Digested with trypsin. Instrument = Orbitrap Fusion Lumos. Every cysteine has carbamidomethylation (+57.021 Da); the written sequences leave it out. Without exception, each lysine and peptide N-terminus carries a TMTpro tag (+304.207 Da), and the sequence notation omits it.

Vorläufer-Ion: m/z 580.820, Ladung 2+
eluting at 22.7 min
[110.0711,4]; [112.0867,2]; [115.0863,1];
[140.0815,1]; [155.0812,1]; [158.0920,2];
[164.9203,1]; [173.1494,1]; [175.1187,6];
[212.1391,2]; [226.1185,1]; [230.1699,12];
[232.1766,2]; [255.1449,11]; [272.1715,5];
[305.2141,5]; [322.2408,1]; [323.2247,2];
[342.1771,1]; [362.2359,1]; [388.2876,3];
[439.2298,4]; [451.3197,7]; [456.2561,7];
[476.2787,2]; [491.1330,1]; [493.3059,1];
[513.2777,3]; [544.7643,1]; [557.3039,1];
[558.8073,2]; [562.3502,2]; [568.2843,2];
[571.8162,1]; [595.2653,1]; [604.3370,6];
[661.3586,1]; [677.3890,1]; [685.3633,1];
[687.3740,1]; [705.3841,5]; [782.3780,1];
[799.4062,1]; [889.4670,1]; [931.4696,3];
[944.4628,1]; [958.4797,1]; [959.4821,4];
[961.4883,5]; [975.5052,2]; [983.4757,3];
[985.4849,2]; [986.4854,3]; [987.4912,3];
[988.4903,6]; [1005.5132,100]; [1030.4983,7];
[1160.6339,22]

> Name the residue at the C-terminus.
That is arginine (R).

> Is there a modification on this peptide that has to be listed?
None to report.

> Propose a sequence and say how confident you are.
GNQTPSPR, probability 0.99

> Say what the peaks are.
  112.0867 imm(R-NH3)
  158.0920 y1-NH3
  175.1187 y1
  255.1449 y2-NH3
  272.1715 y2
  305.2141 cleaved tag
  342.1771 y3-NH3
  362.2359 b1
  439.2298 y4-NH3
  456.2561 y4
  476.2787 b2
  557.3039 y5
  571.8162 precursor-H2O²⁺
  604.3370 b3
  677.3890 a4
  685.3633 y6
  687.3740 b4-H2O
  705.3841 b4
  782.3780 y7-NH3
  799.4062 y7
  889.4670 b6
  1160.6339 precursor